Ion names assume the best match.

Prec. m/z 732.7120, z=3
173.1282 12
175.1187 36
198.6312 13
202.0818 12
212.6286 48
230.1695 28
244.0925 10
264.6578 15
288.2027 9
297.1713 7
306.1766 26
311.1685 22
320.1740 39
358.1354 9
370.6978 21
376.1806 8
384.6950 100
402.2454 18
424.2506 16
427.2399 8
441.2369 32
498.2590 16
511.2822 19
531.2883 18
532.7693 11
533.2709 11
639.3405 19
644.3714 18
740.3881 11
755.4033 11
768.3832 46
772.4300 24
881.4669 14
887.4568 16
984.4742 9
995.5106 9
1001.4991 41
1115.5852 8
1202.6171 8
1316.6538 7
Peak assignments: 175.1187 (y1+ +R); 288.2027 (y2+ +L); 402.2454 (y3+ +N); 531.2883 (y4+ +E); 644.3714 (y5+ +L); 772.4300 (y6+ +Q); 887.4568 (y7+ +D); 1001.4991 (y8+ +N); 424.2506 (b1+ +[TMT6plex]-H[Carbamidomethyl]); 212.6286 (b1++); 511.2822 (b2+ +S); 639.3405 (b3+ +Q); 320.1740 (b3++); 768.3832 (b4+ +E); 384.6950 (b4++); 881.4669 (b5+ +L); 441.2369 (b5++); 995.5106 (b6+ +N); 498.2590 (b6++); 755.4033 (y6-NH3+); 984.4742 (y8-NH3+); 311.1685 (b3-H2O++); 376.1806 (b4-NH3++); 532.7693 (b7-H2O++); 740.3881 (a4+); 202.0818 (NS internal); 244.0925 (DQ internal); 358.1354 (NDQ internal); 230.1695 (whole tag); 533.2709 (b7-H2O++ M+1)
Peptide: [TMT6plex]-H[Carbamidomethyl]SQELNSINDQLENLR (confidence 0.90)
Modifications: a TMT 6/10/11-plex tag on the N-terminus and carbamidomethylation on H1; Formula: C88[13C]4H151N28[15N]O33; Calculated mass: 2195.1134 Da; Precursor mass error: +0.4 ppm; Cleavages seen: 14 of 15; Precursor neutral mass: 2195.114 Da

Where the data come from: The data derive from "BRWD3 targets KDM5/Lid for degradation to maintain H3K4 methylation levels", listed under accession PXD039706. The material is from Drosophila melanogaster. Protein cleavage by trypsin. Instrument: Orbitrap Fusion, HCD.